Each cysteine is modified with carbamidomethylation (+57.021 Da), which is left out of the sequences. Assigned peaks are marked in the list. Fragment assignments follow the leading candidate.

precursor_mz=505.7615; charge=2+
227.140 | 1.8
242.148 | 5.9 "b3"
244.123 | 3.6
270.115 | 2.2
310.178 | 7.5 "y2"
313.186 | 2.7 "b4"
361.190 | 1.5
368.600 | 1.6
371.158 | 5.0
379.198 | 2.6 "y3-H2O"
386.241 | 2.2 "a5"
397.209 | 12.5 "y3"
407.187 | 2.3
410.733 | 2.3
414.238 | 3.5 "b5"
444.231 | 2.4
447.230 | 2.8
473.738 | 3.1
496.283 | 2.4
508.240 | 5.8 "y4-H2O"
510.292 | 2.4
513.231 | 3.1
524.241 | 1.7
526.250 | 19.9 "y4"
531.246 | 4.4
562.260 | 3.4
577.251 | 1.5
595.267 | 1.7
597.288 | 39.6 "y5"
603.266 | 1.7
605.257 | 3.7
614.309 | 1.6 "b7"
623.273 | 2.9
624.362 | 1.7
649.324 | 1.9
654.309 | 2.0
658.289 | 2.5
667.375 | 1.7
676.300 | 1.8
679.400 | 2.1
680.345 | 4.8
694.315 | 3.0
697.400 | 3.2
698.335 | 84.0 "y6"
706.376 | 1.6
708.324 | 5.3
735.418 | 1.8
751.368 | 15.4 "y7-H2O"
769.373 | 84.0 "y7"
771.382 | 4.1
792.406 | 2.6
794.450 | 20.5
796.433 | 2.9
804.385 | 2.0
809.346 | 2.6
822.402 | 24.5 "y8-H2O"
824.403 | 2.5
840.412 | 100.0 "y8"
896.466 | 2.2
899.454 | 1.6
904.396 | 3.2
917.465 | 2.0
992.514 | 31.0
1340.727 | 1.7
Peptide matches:
* GLAATAESYK | 99%
PTMs: none
Molecular formula: C44H71N11O16
Precursor error: +0.4 ppm
Intensity explained: 71%
Bonds covered: 7 of 9
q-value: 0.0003
Measured neutral mass: 1009.508 Da
Cleavage: one end was not made by the enzyme
Order taken from the database: G1-L2, Y9-K10

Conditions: The sample was obtained from Flavobacterium johnsoniae. Protein digestion was performed with trypsin. The data come from timsTOF Pro.